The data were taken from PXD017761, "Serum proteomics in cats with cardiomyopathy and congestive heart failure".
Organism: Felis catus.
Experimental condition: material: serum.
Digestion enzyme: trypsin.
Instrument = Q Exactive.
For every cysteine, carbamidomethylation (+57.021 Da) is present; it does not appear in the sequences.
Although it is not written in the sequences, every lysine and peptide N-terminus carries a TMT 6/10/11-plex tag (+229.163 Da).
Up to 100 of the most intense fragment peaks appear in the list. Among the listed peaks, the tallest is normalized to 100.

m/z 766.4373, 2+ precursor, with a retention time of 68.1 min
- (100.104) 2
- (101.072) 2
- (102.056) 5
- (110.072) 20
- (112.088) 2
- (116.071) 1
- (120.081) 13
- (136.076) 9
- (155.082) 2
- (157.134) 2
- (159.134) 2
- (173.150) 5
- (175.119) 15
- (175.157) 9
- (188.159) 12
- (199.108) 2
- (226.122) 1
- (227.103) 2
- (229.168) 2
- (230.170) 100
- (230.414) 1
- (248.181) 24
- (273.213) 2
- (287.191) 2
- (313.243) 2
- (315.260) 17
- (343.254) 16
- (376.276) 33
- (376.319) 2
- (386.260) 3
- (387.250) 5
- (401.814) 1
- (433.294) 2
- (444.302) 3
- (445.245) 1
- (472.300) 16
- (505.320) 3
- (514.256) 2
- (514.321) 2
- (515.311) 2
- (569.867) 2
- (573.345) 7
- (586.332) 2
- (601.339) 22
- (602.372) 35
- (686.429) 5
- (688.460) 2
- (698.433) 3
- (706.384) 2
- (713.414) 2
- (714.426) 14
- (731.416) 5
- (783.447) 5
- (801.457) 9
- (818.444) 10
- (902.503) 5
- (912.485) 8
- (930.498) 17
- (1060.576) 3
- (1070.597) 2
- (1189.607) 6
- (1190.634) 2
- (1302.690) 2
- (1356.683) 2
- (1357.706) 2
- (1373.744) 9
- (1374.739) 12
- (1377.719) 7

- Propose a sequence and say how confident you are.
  {"IEELSEPEK": "99%"}

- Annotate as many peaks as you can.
  immonium E (102.056); internal EP-CO (199.108); internal EP (227.103); tag ion (230.170); a(1) (315.260); b(1) (343.254); y(1) (376.276); a(2) (444.302); b(2) (472.300); y(2) (505.320); a(3) (573.345); b(3) (601.339); y(3) (602.372); a(4) (686.429); y(4)-H2O (713.414); b(4) (714.426); y(4) (731.416); b(5)-H2O (783.447); b(5) (801.457); y(5) (818.444); a(6) (902.503); b(6)-H2O (912.485); b(6) (930.498); y(7) (1060.576); y(8) (1189.607)

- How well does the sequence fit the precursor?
  Computed m/z 766.4346, giving +3.5 ppm error.